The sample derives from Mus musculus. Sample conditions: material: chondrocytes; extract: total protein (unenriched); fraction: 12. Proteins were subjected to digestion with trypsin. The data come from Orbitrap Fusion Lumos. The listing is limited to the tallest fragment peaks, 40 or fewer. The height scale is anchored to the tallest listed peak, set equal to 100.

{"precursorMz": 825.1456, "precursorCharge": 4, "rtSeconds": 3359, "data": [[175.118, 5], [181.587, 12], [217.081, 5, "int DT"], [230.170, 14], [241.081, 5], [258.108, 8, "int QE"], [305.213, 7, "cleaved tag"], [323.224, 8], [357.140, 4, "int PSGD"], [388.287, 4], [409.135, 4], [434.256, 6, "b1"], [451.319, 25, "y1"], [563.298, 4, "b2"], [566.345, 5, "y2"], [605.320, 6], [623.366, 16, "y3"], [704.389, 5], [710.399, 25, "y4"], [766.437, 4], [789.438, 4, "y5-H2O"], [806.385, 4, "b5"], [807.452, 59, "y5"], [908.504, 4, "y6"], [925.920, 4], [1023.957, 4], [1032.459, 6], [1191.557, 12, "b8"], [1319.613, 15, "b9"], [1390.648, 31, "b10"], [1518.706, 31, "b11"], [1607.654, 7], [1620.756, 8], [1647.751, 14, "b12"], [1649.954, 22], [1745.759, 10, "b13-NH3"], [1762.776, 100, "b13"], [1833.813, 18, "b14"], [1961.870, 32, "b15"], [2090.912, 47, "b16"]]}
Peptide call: (+304.21)-EEGGENRDQAQEDAQEIADTPSGDK(+304.21)
Conf.: very strong
Mods: a TMTpro tag on the N-terminus and a TMTpro tag on K25; Calculated monoisotopic mass: 3296.5526 Da; Mass error: +0.2 ppm; Backbone bonds with an ion: 18 of 24; Species: Mus musculus; Neutral mass: 3296.553 Da; Order taken from the database: G3-E5, N6-D8, I17-D19